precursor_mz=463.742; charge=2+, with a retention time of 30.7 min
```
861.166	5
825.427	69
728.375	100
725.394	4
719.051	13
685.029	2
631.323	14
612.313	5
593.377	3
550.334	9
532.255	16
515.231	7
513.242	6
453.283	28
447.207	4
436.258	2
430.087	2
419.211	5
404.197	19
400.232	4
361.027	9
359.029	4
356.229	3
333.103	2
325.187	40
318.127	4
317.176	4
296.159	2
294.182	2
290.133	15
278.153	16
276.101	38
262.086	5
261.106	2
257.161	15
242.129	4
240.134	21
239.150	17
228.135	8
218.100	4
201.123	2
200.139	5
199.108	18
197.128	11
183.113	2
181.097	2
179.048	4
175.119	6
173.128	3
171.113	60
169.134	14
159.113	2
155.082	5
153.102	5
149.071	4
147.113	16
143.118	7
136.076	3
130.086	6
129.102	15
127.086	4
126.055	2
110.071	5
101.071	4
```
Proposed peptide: no peptide assigned

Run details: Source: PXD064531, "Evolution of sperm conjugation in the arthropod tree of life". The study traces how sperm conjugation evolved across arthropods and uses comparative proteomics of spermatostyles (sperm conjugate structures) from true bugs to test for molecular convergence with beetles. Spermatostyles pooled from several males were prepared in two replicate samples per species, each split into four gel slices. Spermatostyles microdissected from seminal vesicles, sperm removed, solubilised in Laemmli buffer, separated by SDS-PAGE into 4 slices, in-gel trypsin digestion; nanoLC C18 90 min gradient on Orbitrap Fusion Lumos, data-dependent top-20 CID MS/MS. Recorded for this sample: organism: Cuerna striata; material: spermatostyles (pooled from several males); extract: SDS-PAGE gel slice, in-gel tryptic digest; fraction: gel slice 2. Enzymatic digestion was performed using trypsin. MS used: Orbitrap Fusion Lumos.